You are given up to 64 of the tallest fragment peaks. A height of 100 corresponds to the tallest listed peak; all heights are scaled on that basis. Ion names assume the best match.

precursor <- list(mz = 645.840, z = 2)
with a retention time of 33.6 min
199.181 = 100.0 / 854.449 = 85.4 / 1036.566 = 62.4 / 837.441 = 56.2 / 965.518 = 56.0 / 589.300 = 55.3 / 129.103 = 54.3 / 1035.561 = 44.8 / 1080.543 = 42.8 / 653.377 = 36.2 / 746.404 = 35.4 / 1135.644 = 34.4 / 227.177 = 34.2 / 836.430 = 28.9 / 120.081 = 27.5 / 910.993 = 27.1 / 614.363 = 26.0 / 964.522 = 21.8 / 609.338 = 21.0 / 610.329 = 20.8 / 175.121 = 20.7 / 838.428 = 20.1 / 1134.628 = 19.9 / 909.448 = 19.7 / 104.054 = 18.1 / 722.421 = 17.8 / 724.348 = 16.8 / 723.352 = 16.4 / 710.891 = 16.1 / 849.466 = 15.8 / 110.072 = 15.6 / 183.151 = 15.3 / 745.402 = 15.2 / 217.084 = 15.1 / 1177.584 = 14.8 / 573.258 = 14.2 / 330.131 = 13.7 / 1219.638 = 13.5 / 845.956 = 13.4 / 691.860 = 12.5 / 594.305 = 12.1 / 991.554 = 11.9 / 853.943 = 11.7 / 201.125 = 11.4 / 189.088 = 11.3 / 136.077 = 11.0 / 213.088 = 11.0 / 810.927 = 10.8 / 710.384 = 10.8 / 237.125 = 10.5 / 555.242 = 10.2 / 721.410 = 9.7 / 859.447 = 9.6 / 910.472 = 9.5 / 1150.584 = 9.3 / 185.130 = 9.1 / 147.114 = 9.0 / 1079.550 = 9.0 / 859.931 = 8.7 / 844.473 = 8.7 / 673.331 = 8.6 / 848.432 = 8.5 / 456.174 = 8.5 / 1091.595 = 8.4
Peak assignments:
| m/z | ion |
|---|---|
| 120.08 | imm(F) |
| 175.12 | y1+ |
| 183.15 | a2+ |
| 456.17 | int. PDGAD |
| 589.30 | y11++ |
| 609.34 | y5+ |
| 722.42 | y6+ |
| 837.44 | y7+ |
| 965.52 | y9+ |
| 1080.54 | y10+ |
| 1177.58 | y11+ |
Match: LPDGADISSFLR, probability 0.99
Modifications: none
Formula: C57H91N15O19
Theoretical neutral mass: 1289.6616 Da
Backbone bonds with an ion: 7 of 11
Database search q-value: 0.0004
Measured neutral mass: 1289.665 Da
Likely co-fragmented peptide: ILSEADGLVAKIEQQYR [z=3] - b2+ 227.18, y4+ 594.31, y6+ 836.43, y7+ 964.52, y8+ 1035.56, y9+ 1134.63

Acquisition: This sample is of Acididesulfobacillus acetoxydans origin. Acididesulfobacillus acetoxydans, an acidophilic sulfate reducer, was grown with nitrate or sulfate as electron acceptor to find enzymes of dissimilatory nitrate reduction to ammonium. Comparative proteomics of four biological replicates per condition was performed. Sample details: strain: DSM 29876; material: cells; medium: anoxic basal medium with glycerol and yeast extract; time: mid-exponential phase; treatment: nitrate as electron acceptor (20 mM nitrate). Proteins were subjected to digestion with trypsin. Instrument: Orbitrap Exploris 480; fragmentation: HCD.